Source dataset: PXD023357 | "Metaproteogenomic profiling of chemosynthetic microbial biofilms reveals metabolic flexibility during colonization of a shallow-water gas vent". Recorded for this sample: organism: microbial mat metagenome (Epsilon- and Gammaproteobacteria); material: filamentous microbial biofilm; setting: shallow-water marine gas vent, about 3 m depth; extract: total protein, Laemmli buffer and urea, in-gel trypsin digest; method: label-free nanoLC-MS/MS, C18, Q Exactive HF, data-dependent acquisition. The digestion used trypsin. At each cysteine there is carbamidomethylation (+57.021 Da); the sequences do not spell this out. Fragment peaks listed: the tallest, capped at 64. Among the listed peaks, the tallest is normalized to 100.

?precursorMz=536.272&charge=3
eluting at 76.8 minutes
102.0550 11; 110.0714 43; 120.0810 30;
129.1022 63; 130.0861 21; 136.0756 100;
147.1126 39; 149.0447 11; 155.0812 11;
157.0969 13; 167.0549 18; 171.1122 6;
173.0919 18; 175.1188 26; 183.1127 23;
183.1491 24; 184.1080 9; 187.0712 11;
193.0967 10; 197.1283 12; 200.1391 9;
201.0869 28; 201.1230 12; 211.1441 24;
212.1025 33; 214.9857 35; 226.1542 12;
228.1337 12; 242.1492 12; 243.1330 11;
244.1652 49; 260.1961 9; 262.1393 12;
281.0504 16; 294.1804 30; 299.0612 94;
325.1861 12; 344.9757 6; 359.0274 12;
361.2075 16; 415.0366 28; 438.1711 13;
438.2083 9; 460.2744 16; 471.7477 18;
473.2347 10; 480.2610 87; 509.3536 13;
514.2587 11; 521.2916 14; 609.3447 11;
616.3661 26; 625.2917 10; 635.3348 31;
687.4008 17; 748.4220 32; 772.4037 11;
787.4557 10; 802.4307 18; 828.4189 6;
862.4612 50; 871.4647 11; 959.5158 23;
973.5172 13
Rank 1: QIASNAGYDAGVVVDK
Chance of being right: 0.99
PTMs: none
Elemental formula: C69H111N19O25
Monoisotopic mass: 1605.7999 Da
Share of listed intensity explained: 26%
Observed mass: 1605.794 Da
Marked peaks: 136.0756 = Y immonium, 129.1022 = y1-18, 147.1126 = y1, 616.3661 = y6, 130.0861 = y1-17, 802.4307 = y8, 687.4008 = y7, 460.2744 = y4, 361.2075 = y3, 242.1492 = b2, 228.1337 = internal-AGV, 262.1393 = y2, 514.2587 = b5, 625.2917 = b7-17